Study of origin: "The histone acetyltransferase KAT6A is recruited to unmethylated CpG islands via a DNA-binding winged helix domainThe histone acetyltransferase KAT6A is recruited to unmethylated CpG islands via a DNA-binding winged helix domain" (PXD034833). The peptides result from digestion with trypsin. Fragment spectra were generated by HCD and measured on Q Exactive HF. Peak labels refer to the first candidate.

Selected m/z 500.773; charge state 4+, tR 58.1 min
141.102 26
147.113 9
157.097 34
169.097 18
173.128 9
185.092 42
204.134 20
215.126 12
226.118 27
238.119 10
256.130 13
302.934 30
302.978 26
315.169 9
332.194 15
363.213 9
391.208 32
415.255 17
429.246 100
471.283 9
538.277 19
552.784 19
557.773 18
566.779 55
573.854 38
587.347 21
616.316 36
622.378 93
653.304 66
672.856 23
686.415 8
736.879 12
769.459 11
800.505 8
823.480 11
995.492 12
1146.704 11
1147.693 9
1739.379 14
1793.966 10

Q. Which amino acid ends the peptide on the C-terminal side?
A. Lysine (K)

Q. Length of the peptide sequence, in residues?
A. 17 residues long.

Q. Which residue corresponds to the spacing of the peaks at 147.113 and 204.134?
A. The step is 57.021; glycine (G) has residue mass 57.021 and matches it.

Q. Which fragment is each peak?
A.
m/z 147.11: y1
m/z 204.13: y2
m/z 215.13: y4^2
m/z 226.12: PQ internal
m/z 315.17: y3-NH3
m/z 332.19: y3
m/z 363.21: a3
m/z 391.21: b3
m/z 429.25: y4
m/z 538.28: b4
m/z 557.77: b9-H2O^2
m/z 566.78: b9^2
m/z 616.32: b10^2
m/z 653.30: b5
m/z 672.86: b11^2
m/z 736.88: b12^2
m/z 769.46: y7
m/z 995.49: b8

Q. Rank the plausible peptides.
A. {"RAYFDLQTHVIQVPQGK": "99%"}

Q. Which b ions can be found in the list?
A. b3, b4, b5, b8, b9, b10, b11 and b12.

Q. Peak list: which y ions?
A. y1, y2, y3, y4 and y7.

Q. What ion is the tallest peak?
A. The signal at m/z 429.246 corresponds to y4, namely the last 4 residues (PQGK), charge 1+.